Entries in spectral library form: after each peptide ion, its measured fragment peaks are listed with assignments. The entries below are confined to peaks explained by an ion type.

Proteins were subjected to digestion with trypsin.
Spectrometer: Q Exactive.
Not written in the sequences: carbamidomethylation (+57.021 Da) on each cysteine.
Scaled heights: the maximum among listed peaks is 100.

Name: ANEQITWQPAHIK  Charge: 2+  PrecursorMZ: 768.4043
101.070	12	immonium Q
102.056	3	immonium E
110.072	33	immonium H
129.102	6	y1-H2O
130.087	9	y1-NH3
147.113	7	y1
158.093	5	a2
169.061	18	b2-NH3
186.088	50	b2
209.104	3	internal AH
216.098	2	internal NE-CO
223.156	14	internal HI-CO
240.098	21	internal EQ-H2O
244.094	10	internal NE
251.150	17	internal HI
258.109	21	internal EQ
260.140	3	internal TW-CO
260.198	6	y2
288.134	11	internal TW
297.120	9	b3-H2O
297.155	4	internal QPA
298.104	15	b3-NH3
306.157	40	internal PAH
315.129	38	b3
372.153	14	internal NEQ
397.257	28	y3
419.242	17	internal PAHI
426.163	9	b4-NH3
443.189	13	b4
468.292	9	y4
556.270	3	b5
565.347	100	y5
879.486	18	y7
980.535	27	y8
1093.612	18	y9
Certainty: 99%

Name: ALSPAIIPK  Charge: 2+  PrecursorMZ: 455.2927
129.102	28	y1-H2O
130.087	18	y1-NH3
141.103	12	internal PA-CO
147.113	21	y1
157.098	13	internal SP-CO
157.134	100	a2
167.081	3	internal SP-H2O
169.097	28	internal PA
173.129	4	internal LS-CO
185.092	10	internal SP
185.129	42	b2
201.123	9	internal LS
226.156	12	y2-H2O
227.138	2	y2-NH3
238.118	10	internal SPA-H2O
244.165	76	y2
256.129	33	internal SPA
272.161	4	b3
282.181	51	internal PAI
341.218	12	a4
351.200	3	b4-H2O
357.249	13	y3
369.214	37	b4
395.266	3	internal PAII
470.330	3	y4
541.368	8	y5
638.423	27	y6
Certainty: 99%

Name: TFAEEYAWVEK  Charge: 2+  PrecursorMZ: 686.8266
102.056	5	immonium E
120.081	37	immonium F
129.103	8	y1-H2O
130.087	4	y1-NH3
136.076	10	immonium Y
147.113	8	y1
173.093	5	internal AE-CO
191.118	6	internal FA-CO
201.087	10	internal AE
201.123	2	internal VE-CO
207.112	2	internal YA-CO
219.113	3	internal FA
221.129	100	a2
229.118	4	internal VE
235.108	2	internal YA
249.124	25	b2
258.124	4	internal AW
258.147	7	y2-H2O
259.094	3	internal EE
265.119	2	internal EY-CO
276.156	8	y2
286.156	2	internal WV
293.115	2	internal EY
320.162	4	b3
330.130	5	internal AEE
364.152	5	internal EYA
375.225	9	y3
404.145	4	internal EEY-H2O
415.198	2	internal WVE
421.188	4	internal YAW
422.156	2	internal EEY
493.193	4	internal AEEY
561.305	10	y4
632.344	7	y5
795.406	5	y6
924.448	4	y7
1053.485	4	y8
1124.534	8	y9
Certainty: 99%

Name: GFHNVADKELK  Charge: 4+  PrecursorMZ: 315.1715
110.072	100	immonium H
120.081	87	immonium F
129.103	82	y1-H2O
130.087	34	y1-NH3
147.113	33	y1
177.103	16	a2
260.197	18	y2
324.146	14	b3-H2O
342.157	12	b3
351.179	7	internal HNV
355.162	6	internal DKE-H2O
371.230	20	y3-H2O
373.173	9	internal DKE
389.238	9	y3
399.179	17	internal FHN
422.215	2	internal HNVA
428.206	3	a4
439.175	6	b4-NH3
444.211	6	internal ADKE
456.200	6	b4
486.258	3	internal DKEL
498.245	20	internal FHNV
500.309	8	y4-NH3
517.337	8	y4
615.341	1	y5-NH3
632.360	15	y5
703.401	3	y6
1053.575	5	y9
Certainty: 99%

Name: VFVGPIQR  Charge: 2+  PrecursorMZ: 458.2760
101.071	6	immonium Q
120.082	97	immonium F
127.087	4	internal GP-CO
155.082	6	internal GP
175.119	17	y1
183.150	7	internal PI-CO
211.144	3	internal PI
219.150	87	a2
247.145	35	b2
268.166	3	internal GPI
286.151	8	y2-NH3
303.177	3	y2
339.203	3	internal PIQ
396.225	3	internal GPIQ
416.262	4	y3
496.289	5	y4-NH3
513.315	35	y4
553.311	10	y5-NH3
570.337	97	y5
652.378	4	y6-NH3
669.406	100	y6
816.475	23	y7
Certainty: 99%